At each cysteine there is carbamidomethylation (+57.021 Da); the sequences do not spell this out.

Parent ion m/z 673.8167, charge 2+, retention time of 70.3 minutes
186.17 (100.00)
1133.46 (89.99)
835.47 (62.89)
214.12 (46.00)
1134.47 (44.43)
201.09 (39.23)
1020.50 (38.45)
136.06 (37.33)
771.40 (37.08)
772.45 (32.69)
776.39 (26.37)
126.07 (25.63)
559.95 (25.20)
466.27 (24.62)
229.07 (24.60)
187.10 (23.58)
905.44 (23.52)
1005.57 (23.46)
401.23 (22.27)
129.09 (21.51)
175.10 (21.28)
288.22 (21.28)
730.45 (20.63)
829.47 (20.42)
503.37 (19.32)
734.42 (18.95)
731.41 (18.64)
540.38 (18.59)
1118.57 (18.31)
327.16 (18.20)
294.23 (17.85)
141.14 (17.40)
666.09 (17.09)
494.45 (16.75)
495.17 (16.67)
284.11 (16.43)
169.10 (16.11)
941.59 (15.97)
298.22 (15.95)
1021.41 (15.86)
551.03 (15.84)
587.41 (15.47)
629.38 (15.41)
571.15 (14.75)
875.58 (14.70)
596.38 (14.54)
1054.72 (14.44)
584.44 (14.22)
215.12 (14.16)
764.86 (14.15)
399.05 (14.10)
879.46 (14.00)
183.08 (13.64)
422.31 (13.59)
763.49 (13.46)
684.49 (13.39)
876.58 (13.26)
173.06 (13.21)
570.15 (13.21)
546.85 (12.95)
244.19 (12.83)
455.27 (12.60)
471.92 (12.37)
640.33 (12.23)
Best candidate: NVLDEFYGDFK, confident
Mods: none
Formula: C63H87N13O20
Error: -0.1 ppm
Intensity explained: 37%
Bond coverage: 7 of 10
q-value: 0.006
Ions assigned:
186.17 (100.00) (a2)
1133.46 (89.99) (y9)
835.47 (62.89) (unknown)
214.12 (46.00) (b2)
1134.47 (44.43) (y9 isotope)
201.09 (39.23) (unknown)
1020.50 (38.45) (y8)
136.06 (37.33) (immonium Y)
771.40 (37.08) (unknown)
772.45 (32.69) (unknown)
776.39 (26.37) (y6)
126.07 (25.63) (unknown)
559.95 (25.20) (unknown)
466.27 (24.62) (y4)
229.07 (24.60) (unknown)
187.10 (23.58) (unknown)
905.44 (23.52) (y7)
1005.57 (23.46) (unknown)
401.23 (22.27) (unknown)
129.09 (21.51) (y1-H2O)
175.10 (21.28) (unknown)
288.22 (21.28) (unknown)
730.45 (20.63) (unknown)
829.47 (20.42) (unknown)
503.37 (19.32) (unknown)
734.42 (18.95) (unknown)
731.41 (18.64) (unknown)
540.38 (18.59) (unknown)
1118.57 (18.31) (unknown)
327.16 (18.20) (b3)
294.23 (17.85) (y2)
141.14 (17.40) (unknown)
666.09 (17.09) (unknown)
494.45 (16.75) (unknown)
495.17 (16.67) (unknown)
284.11 (16.43) (unknown)
169.10 (16.11) (unknown)
941.59 (15.97) (unknown)
298.22 (15.95) (unknown)
1021.41 (15.86) (y8 isotope)
551.03 (15.84) (unknown)
587.41 (15.47) (unknown)
629.38 (15.41) (y5)
571.15 (14.75) (b5)
875.58 (14.70) (unknown)
596.38 (14.54) (unknown)
1054.72 (14.44) (unknown)
584.44 (14.22) (unknown)
215.12 (14.16) (unknown)
764.86 (14.15) (unknown)
399.05 (14.10) (unknown)
879.46 (14.00) (unknown)
183.08 (13.64) (unknown)
422.31 (13.59) (unknown)
763.49 (13.46) (unknown)
684.49 (13.39) (unknown)
876.58 (13.26) (unknown)
173.06 (13.21) (unknown)
570.15 (13.21) (unknown)
546.85 (12.95) (unknown)
244.19 (12.83) (unknown)
455.27 (12.60) (unknown)
471.92 (12.37) (unknown)
640.33 (12.23) (unknown)

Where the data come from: Proteins were cut into peptides with trypsin. Instrument: Orbitrap Fusion, HCD. Fragment tolerance: 0.5 m/z.